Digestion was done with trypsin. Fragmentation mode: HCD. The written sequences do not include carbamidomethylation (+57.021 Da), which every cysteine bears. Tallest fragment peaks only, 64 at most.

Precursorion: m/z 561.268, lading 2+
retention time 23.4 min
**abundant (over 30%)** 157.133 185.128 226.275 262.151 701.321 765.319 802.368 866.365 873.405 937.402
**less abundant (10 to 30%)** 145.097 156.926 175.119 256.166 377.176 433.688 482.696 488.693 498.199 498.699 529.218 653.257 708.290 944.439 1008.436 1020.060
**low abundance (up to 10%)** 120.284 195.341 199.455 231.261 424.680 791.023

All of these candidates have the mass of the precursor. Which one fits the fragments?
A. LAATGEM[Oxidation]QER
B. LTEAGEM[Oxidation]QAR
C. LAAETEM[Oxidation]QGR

Pick A, LAATGEM[Oxidation]QER. Ion types: b and y; matched: 9 for A, 2 for B and 7 for C.

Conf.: confident, 99%
Interpreted peaks:
b2 185.128
y6 765.319
y8 937.402
y7 866.365
a2 157.133
y8-CH4SO 873.405
y7-CH4SO 802.368
y6-CH4SO 701.321
y9-CH4SO 944.439
y7(2+) 433.688
b3 256.166
y9 1008.436
y5 708.290
y1 175.119
y7-H2O(2+) 424.680